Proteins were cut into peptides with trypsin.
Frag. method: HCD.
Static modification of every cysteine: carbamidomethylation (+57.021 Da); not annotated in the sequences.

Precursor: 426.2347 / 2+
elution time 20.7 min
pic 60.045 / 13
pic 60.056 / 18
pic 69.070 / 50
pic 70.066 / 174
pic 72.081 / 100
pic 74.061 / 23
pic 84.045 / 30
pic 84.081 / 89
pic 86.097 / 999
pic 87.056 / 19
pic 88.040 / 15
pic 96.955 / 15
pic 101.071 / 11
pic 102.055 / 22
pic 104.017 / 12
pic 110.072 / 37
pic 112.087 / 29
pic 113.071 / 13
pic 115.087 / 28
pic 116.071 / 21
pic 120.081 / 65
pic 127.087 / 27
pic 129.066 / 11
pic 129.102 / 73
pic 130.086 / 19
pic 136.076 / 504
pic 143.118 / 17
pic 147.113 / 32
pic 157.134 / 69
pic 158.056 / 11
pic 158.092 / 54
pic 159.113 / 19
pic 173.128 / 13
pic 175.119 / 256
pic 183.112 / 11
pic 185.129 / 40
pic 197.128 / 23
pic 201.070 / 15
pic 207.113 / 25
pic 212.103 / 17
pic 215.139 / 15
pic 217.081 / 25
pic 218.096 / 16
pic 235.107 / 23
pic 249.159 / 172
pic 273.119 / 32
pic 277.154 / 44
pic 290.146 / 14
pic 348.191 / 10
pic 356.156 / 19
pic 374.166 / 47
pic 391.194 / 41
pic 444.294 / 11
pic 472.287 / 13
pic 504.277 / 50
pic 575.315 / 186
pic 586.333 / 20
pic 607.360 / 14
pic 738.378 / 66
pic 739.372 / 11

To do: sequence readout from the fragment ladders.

Precursor: m/z 426.2347; charge: 2+; neutral mass: 850.455 Da.

In the y series, reading runs from the C-terminus and begins at water plus a proton (19.018):
y1 175.119: +156.101 = R
y2 290.146: +115.027 = D
y3 391.194: +101.048 = T
y4 504.277: +113.083 = L/I
y5 575.315: +71.038 = A
y6 738.378: +163.063 = Y
MH+ - last y ion: 113.08 = L/I

Reading from the N-terminal end, the b series starts at a proton (1.007):
b2 277.154: +276.147 = perhaps L/I + Y (order unknown)
b3 348.191: +71.037 = A

For the matched peptide, IYAITDR, the calculated mass is 850.455 Da. Telling L from I takes more than these masses.

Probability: 99%
Marked peaks: 74.061 = imm(T); 86.097 = imm(L/I); 88.040 = imm(D); 112.087 = imm(R-17); 136.076 = imm(Y); 157.134 = int AI-28; 158.092 = y1-17; 175.119 = y1; 185.129 = int AI; 197.128 = int IT-18; 207.113 = int YA-28; 215.139 = int IT; 217.081 = int TD; 235.107 = int YA; 249.159 = a2; 273.119 = y2-17; 277.154 = b2; 290.146 = y2; 348.191 = b3; 374.166 = y3-17; 391.194 = y3; 504.277 = y4; 575.315 = y5; 738.378 = y6